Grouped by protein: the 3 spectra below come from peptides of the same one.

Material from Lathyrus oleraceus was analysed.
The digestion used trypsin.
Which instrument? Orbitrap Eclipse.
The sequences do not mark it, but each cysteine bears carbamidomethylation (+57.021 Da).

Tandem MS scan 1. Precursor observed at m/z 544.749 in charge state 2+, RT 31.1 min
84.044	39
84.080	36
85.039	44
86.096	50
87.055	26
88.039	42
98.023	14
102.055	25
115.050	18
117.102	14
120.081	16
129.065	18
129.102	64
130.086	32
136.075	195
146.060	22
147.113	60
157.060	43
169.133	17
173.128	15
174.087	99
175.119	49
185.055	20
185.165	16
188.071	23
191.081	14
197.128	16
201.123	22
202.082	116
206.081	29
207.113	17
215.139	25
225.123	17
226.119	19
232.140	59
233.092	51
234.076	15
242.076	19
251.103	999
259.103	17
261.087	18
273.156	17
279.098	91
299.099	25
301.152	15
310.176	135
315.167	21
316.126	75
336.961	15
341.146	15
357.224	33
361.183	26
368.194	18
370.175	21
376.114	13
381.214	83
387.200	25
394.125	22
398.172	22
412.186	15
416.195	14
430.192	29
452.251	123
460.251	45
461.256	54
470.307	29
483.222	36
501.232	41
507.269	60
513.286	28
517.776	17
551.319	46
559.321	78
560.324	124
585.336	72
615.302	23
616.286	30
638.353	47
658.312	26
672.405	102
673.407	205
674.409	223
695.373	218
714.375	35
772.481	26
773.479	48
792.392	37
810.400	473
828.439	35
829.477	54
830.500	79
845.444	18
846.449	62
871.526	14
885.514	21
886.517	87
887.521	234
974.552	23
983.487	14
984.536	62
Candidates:
* DYDGSVAAYK: 99%
Fragment matches: {"Imm-K-NH3": 84.080, "a1": 88.039, "y1-H2O": 129.102, "y1-NH3": 130.086, "Imm-Y": 136.075, "y1": 147.113, "a2": 251.103, "b2-H2O": 261.087, "b2": 279.098, "y2": 310.176, "int. GSVA": 315.167, "b3-H2O": 376.114, "y3": 381.214, "b3": 394.125, "y4": 452.251, "y5": 551.319, "y6": 638.353, "y7": 695.373, "y8-H2O": 792.392, "y8": 810.400}
Apparently also in the isolation window: NSGGVIVVEGR, charge 2, m/z 543.80; its peaks: y1 175.119, b2 202.082, y2 232.140, b3 259.103, b4 316.126, y3 361.183, y4 460.251, y5 559.321, y6 672.405, y9 885.514

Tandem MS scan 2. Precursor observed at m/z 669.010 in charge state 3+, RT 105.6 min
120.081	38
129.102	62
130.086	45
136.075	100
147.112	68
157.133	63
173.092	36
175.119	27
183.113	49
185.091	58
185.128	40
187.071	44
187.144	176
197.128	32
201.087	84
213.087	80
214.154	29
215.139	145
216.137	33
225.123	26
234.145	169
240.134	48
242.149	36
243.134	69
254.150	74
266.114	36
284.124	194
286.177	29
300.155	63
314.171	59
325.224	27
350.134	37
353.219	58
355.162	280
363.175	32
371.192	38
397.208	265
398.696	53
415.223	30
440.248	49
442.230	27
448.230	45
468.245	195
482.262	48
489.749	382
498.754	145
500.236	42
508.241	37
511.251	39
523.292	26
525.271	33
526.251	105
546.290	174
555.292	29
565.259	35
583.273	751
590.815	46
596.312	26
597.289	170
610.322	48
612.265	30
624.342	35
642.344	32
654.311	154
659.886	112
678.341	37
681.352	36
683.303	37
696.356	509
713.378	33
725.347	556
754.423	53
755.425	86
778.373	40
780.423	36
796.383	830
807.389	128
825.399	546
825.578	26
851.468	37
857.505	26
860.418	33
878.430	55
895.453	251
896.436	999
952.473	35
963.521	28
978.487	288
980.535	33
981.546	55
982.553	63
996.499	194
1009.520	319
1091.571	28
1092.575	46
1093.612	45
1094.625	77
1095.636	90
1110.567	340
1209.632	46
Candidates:
* DPAAIEGAAVTLAELGEYSK: 98%
Fragment matches: {"y1-H2O": 129.102, "y1-NH3": 130.086, "Imm-Y": 136.075, "y1": 147.112, "int. AI-CO": 157.133, "int. AE-CO": 173.092, "a2": 185.091, "int. AI": 185.128, "int. EG": 187.071, "int. TL-CO": 187.144, "int. TL-H2O": 197.128, "int. AE": 201.087, "b2": 213.087, "int. TL": 215.139, "y2-H2O": 216.137, "int. IE-H2O": 225.123, "y2": 234.145, "int. PAA": 240.134, "int. AAV": 242.149, "int. IE": 243.134, "b3-H2O": 266.114, "b3": 284.124, "int. TLA": 286.177, "int. IEG": 300.155, "int. AIE": 314.171, "int. GEY": 350.134, "int. PAAI": 353.219, "b4": 355.162, "int. AIEG": 371.192, "y3": 397.208, "a5": 440.248, "b5": 468.245, "int. PAAIE": 482.262, "y4-H2O": 508.241, "y4": 526.251, "y5-H2O": 565.259, "y5": 583.273, "y11-H2O^2": 596.312, "b6": 597.289, "b7": 654.311, "y6-H2O": 678.341, "y6": 696.356, "b8": 725.347, "b9-H2O": 778.373, "b9": 796.383, "y7-H2O": 807.389, "y7": 825.399, "y8-H2O": 878.430, "b10": 895.453, "y8": 896.436, "b11-H2O": 978.487, "b11": 996.499, "y9": 1009.520, "b12-H2O": 1091.571, "y10": 1110.567, "y11": 1209.632}

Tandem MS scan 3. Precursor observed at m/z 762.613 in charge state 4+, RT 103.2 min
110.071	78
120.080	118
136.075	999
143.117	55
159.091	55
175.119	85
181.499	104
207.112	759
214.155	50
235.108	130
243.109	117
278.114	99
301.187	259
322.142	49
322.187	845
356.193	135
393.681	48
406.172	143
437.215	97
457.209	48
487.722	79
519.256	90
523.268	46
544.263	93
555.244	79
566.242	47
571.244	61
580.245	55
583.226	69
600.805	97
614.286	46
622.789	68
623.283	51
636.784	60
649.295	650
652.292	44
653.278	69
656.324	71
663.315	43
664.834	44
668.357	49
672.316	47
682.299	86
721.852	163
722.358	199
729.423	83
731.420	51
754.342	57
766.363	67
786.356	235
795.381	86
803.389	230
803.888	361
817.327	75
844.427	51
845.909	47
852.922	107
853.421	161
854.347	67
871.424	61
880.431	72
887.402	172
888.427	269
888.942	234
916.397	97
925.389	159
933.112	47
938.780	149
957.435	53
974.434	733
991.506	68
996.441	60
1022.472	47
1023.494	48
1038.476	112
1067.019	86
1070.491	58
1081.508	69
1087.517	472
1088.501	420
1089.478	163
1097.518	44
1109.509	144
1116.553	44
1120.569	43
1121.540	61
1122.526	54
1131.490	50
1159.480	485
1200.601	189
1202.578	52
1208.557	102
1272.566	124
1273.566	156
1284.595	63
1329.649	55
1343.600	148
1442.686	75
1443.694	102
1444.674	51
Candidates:
* AYSDWGHVGDAIAVYNQLISTHPDDFR: 99%
Fragment matches: {"Imm-H": 110.071, "Imm-F": 120.080, "Imm-Y": 136.075, "Imm-W": 159.091, "y1": 175.119, "a2": 207.112, "b2": 235.108, "int. NQ": 243.109, "int. YN": 278.114, "b3": 322.142, "y2": 322.187, "int. NQL": 356.193, "y6^2": 393.681, "int. YNQ": 406.172, "y3": 437.215, "y8^2": 487.722, "int. YNQL": 519.256, "y9^2": 544.263, "b11-H2O^2": 571.244, "b11^2": 580.245, "y10^2": 600.805, "b12^2": 636.784, "y5": 649.295, "y11-NH3^2": 656.324, "y11^2": 664.834, "y6": 786.356, "y13^2": 803.389, "y13^2 isotope": 803.888, "b7": 817.327, "y14^2": 852.922, "y14^2 isotope": 853.421, "y7": 887.402, "b8": 916.397, "y8": 974.434, "y9-NH3": 1070.491, "y9": 1087.517, "a11": 1131.490, "b11": 1159.480, "y10": 1200.601, "b12": 1272.566, "b12 isotope": 1273.566, "b13": 1343.600}

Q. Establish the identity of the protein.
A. Uncharacterized protein (KIW84_076871, A0A9D5A003, Pisum sativum).

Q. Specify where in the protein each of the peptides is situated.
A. DPAAIEGAAVTLAELGEYSK (202-221), DYDGSVAAYK (252-261), AYSDWGHVGDAIAVYNQLISTHPDDFR (333-359).

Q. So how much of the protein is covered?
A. The coverage comes to 57 of 436 residues, or 13%.